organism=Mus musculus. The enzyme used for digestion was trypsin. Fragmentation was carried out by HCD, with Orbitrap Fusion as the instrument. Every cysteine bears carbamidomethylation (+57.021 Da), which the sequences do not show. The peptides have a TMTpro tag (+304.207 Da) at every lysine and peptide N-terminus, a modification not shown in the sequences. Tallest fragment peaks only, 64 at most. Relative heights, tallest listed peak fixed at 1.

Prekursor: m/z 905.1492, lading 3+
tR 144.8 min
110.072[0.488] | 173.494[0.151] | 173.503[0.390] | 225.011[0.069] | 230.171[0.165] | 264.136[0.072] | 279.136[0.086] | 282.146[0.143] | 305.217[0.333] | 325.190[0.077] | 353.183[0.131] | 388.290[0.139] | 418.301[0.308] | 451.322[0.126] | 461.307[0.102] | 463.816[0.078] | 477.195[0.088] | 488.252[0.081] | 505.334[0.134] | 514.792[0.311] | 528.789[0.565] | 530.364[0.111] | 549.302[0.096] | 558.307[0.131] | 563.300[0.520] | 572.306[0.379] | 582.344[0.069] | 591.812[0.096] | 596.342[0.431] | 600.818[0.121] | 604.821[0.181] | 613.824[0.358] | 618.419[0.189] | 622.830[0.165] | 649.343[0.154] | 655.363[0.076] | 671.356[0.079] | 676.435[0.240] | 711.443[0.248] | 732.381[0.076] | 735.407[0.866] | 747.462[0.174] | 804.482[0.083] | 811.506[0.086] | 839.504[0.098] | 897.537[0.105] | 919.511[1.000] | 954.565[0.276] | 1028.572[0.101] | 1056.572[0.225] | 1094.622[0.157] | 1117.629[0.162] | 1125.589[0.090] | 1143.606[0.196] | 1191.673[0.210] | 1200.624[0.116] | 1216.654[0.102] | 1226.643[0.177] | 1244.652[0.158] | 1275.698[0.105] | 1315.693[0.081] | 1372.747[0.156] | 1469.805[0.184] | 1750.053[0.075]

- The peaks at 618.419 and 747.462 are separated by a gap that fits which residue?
  The difference is 129.043, which corresponds to glutamate (E), residue mass 129.043.

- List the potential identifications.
  LSLEGDHSTPPSAYGSVKPY, probability 99%

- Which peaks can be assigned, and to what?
  b6 919.511
y11²⁺ 735.407
b7²⁺ 528.789
b8-H2O²⁺ 563.300
Imm-H 110.072
b8²⁺ 572.306
b9-H2O²⁺ 613.824
cleaved tag 305.217
b1 418.301
y6 954.565
y3 711.443
internal GSVK 676.435
b7 1056.572
b8 1143.606
b3 618.419
y11 1469.805
b9-H2O 1226.643
b4 747.462
b9²⁺ 622.830
y7 1117.629
b9 1244.652
y10 1372.747
internal PPS 282.146
b2 505.334
internal PPSA 353.183
internal KP 530.364
y5 897.537
y9 1275.698
a9 1216.654
a7 1028.572
b8-H2O 1125.589
y2 279.136
b5 804.482
b10²⁺ 671.356
internal PPS-H2O 264.136

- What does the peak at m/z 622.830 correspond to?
  Assignment for m/z 622.830: b9²⁺, i.e. the first 9 residues (LSLEGDHST), charge 2+.

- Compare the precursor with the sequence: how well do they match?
  By calculation the m/z is 905.1491, which means an error of +0.1 ppm.